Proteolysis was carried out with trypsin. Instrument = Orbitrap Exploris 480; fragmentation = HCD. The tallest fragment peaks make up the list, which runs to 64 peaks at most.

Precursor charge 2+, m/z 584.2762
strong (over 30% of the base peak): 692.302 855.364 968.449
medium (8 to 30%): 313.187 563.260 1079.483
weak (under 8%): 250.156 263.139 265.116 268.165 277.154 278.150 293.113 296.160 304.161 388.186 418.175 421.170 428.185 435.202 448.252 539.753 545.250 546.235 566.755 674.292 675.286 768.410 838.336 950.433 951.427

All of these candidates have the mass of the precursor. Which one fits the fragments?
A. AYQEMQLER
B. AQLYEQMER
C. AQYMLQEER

(B)
Matched b and y ions: 1 for A, 8 for B and 2 for C.

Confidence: 99%
Peak assignments: 968.449: y7 | 855.364: y6 | 692.302: y5 | 563.260: y4 | 313.187: b3 | 1079.483: y8-17 | 435.202: y3 | 539.753: y8-18(2+) | 304.161: y2 | 674.292: y5-18 | 277.154: LY internal | 546.235: y4-17 | 296.160: b3-17 | 293.113: YE internal | 951.427: y7-17 | 421.170: YEQ internal | 838.336: y6-17 | 545.250: y4-18 | 950.433: y7-18 | 418.175: y3-17 | 428.185: y6(2+) | 265.116: YE-28 internal